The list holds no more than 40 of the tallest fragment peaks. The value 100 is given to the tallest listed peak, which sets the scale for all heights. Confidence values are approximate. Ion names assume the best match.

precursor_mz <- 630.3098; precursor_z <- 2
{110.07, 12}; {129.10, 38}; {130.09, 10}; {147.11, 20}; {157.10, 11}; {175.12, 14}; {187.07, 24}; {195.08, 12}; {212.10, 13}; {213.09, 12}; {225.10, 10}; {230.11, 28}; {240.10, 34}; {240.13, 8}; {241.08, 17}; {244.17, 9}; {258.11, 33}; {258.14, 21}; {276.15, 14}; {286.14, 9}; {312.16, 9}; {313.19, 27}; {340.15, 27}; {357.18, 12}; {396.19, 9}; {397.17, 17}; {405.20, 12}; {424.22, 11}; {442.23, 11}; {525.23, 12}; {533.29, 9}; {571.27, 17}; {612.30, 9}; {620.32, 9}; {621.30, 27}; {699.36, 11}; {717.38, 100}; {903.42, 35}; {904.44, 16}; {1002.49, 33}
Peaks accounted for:
- y1+ +K, 147.11
- y2+ +E, 276.15
- y3+ +E, 405.20
- y4+ +K, 533.29
- y5+ +S, 620.32
- y6+ +P, 717.38
- b2+ +QE, 258.11
- b3+ +V, 357.18
- y1-H2O+, 129.10
- y1-NH3+, 130.09
- y2-H2O+, 258.14
- y6-H2O+, 699.36
- b2-H2O+, 240.10
- b2-NH3+, 241.08
- b3-NH3+, 340.15
- b4-H2O+, 396.19
- b4-NH3+, 397.17
- b5-H2O+, 525.23
- a2+, 230.11
- p-H2O++, 621.30
- int. VG, 157.10
- int. GE, 187.07
- int. EVG, 286.14
- int. PSK, 313.19
- int. EPSK, 442.23
- int. PSKEE, 571.27
Peptide matches: {"QEVGEPSKEEK": "99%"}
Modifications: none; Molecular formula: C52H86N14O22; Monoisotopic mass: 1258.6041 Da; Precursor mass error: +0.7 ppm; Matched intensity: 73%; Bonds covered: 8 of 10; From protein: Translocation protein SEC62 (SEC62, Q99442); Location: 12-22; Order taken from the database: Q1-E2, G4-E5

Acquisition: The sample is from Homo sapiens. Acquired with HCD fragmentation.